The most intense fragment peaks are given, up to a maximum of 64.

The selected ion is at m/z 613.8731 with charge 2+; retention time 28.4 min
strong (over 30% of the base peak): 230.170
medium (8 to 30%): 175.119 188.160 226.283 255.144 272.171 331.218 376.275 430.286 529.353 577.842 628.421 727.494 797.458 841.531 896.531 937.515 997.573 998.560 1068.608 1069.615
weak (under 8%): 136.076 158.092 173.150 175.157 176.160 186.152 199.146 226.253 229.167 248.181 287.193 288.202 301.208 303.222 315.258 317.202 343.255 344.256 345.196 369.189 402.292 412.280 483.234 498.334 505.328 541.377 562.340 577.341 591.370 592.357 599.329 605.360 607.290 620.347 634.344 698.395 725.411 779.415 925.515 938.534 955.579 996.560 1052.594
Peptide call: (+229.16)-TVVVVNNPR
How sure: 0.99
Modified residues: a TMT 6/10/11-plex tag on the N-terminus | Calculated monoisotopic mass: 1225.7346 Da | Precursor error: -2.4 ppm | Bond coverage: 8 of 8 | Protein: Helicase SRCAP (SRCAP, Q6ZRS2) | Position in protein: 1008-1016 | Precursor neutral mass: 1225.732 Da | Stretches of unproven order: none
Ions assigned:
| m/z | ion |
|---|---|
| 158.09 | y1-NH3 |
| 175.12 | y1 |
| 230.17 | whole tag |
| 255.14 | y2-NH3 |
| 272.17 | y2 |
| 303.22 | a1 |
| 331.22 | b1 |
| 369.19 | y3-NH3 |
| 402.29 | a2 |
| 412.28 | b2-H2O |
| 430.29 | b2 |
| 483.23 | y4-NH3 |
| 529.35 | b3 |
| 599.33 | y5 |
| 605.36 | p-NH3²⁺ |
| 628.42 | b4 |
| 698.40 | y6 |
| 727.49 | b5 |
| 797.46 | y7 |
| 841.53 | b6 |
| 896.53 | y8 |
| 955.58 | b7 |

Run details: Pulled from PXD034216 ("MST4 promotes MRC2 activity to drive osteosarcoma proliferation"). Sample source (organism): Homo sapiens. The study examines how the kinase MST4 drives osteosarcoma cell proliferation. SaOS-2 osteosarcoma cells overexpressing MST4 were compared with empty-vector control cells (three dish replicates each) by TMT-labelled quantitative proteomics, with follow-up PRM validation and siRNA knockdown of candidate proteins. Conditions of this sample: strain: SaOS-2; material: osteosarcoma cells; tmt mix: MST4 overexpression and empty vector control, three replicates each. enzyme=trypsin. Instrument used: Orbitrap Fusion. Fragmentation used: HCD.